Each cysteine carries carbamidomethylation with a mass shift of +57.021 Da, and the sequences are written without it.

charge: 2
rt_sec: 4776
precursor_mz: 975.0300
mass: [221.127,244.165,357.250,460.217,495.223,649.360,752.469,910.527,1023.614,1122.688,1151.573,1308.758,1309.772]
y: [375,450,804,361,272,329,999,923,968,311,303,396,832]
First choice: TFQTYWVLGTPQAVLPK, 90%
Formula: C94H141N21O24; Monoisotopic mass: 1948.0458 Da; Mass error: -0.2 ppm; Share of listed intensity explained: 76%; Backbone bonds with an ion: 7 of 16; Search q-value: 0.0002; From protein: 5'-3' exonuclease PLD4 (Pld4, Q8BG07); Residues: 258-274; Taxon: Mus musculus; Order not shown by the fragments: T1-Y5, G9-T10, P11-V14, P16-K17
Marked peaks:
m/z 221.127: a2
m/z 244.165: y2
m/z 357.250: y3
m/z 460.217: b4-18
m/z 752.469: y7
m/z 910.527: y9
m/z 1023.614: y10
m/z 1122.688: y11
m/z 1308.758: y12

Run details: The sample derives from Mus musculus. The study profiles protein ubiquitination in mouse macrophages polarized by different stimuli. Macrophages treated with PBS (control), LPS (pro-inflammatory) or IL-4 (alternative stimulation) were subjected to ubiquitin-remnant (K-ε-GG) peptide enrichment and label-free LC-MS/MS, one run per condition. Experimental condition: material: macrophages; treatment: vehicle (PBS); extract: K-ε-GG ubiquitin remnant peptide enrichment. The sample was digested using trypsin. Run on Q Exactive, fragmented with HCD.